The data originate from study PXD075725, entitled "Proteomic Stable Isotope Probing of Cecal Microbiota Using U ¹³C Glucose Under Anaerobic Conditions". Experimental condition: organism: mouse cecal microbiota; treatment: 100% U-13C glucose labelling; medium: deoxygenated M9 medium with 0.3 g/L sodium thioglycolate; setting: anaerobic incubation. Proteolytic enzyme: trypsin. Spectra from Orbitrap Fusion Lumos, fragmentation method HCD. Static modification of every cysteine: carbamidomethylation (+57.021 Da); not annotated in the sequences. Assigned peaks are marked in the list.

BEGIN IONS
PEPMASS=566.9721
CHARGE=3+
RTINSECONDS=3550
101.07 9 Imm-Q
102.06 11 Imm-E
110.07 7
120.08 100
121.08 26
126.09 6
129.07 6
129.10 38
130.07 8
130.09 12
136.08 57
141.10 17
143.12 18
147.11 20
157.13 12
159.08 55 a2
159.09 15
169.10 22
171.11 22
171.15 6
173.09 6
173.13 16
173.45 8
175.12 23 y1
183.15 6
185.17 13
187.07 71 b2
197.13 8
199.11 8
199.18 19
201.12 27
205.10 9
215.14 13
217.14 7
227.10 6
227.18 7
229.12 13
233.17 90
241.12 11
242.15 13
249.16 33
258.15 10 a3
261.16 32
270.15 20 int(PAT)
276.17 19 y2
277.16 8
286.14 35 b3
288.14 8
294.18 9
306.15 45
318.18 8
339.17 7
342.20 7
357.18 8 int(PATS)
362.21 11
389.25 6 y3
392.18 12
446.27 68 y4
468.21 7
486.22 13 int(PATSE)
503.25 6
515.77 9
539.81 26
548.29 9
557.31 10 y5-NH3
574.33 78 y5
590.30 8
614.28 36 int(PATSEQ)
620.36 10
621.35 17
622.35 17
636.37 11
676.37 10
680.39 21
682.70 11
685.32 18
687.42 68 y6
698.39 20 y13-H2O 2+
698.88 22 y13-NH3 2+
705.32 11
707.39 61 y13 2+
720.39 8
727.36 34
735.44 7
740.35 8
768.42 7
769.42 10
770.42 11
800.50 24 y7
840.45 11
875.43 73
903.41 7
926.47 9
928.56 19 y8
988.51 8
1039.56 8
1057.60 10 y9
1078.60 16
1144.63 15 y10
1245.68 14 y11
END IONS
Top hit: DAVPATSEQILQGITR
Conf.: 99%
Modified residues: none
Chemical formula: C72H123N21O26
Calculated monoisotopic mass: 1697.8948 Da
Explained intensity: 36%
Bond coverage: 13 of 15
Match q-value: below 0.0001
Stretches of unproven order: D1-A2, P4-A5
Probably co-isolated: LGAEWVLTADHDVIR (3+, m/z 565.63): 171.11 -> b2, 242.15 -> b3, 769.42 -> b7, 926.47 -> y8, 1039.56 -> y9